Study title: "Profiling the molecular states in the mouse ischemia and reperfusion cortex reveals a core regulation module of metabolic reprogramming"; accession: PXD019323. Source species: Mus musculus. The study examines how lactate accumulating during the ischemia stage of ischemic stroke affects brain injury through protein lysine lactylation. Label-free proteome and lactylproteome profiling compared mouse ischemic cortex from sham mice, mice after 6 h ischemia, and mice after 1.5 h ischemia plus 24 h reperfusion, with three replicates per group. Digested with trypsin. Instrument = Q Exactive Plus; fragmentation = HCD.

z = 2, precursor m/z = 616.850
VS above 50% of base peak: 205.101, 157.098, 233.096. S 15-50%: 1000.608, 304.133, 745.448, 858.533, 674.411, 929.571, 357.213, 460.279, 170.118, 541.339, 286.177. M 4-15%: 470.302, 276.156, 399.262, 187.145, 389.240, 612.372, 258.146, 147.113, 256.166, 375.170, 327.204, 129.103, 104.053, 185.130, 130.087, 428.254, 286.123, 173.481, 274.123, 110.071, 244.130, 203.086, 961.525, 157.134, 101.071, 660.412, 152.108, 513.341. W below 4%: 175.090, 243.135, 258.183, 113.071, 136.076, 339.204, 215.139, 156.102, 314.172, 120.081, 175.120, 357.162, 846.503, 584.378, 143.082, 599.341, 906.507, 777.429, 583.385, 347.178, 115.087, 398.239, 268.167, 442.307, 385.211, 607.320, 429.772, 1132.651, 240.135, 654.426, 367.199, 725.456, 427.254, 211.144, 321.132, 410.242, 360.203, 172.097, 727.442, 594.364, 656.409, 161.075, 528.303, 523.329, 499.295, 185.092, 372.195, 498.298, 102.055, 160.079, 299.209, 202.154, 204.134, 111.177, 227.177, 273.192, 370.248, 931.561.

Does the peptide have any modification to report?
Yes, modified as follows: hydroxyisobutyrylation on K7.

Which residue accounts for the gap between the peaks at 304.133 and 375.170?
For a gap of 71.037, the match is alanine (A), with residue mass 71.037.

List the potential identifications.
TMAALAK[hydroxyisobutyryl]AIEK (confidence 0.90)

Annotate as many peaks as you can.
205.101 a2; 233.096 b2; 1000.608 y9; 304.133 b3; 745.448 y6; 858.533 y7; 674.411 y5; 929.571 y8; 357.213 internal AK[hydroxyisobutyryl]A; 460.279 y4; 286.177 internal AK[hydroxyisobutyryl]; 470.302 internal ALAK[hydroxyisobutyryl]; 276.156 y2; 399.262 internal LAK[hydroxyisobutyryl]; 389.240 y3; 258.146 y2-H2O; 147.113 y1; 256.166 internal AAL; 375.170 b4; 327.204 internal AALA; 129.103 y1-H2O; 104.053 Imm-M; 185.130 internal AL; 130.087 y1-NH3; 286.123 b3-H2O; 274.123 internal MAA; 203.086 internal MA; 157.134 internal AL-CO; 175.090 internal MA-CO; 243.135 internal IE; 258.183 internal AK[hydroxyisobutyryl]-CO; 215.139 internal IE-CO; 314.172 internal AIE; 357.162 b4-H2O; 143.082 internal AA; 347.178 a4; 115.087 internal AA-CO; 429.772 y7^2; 727.442 y6-H2O; 528.303 internal K[hydroxyisobutyryl]AIE; 102.055 Imm-E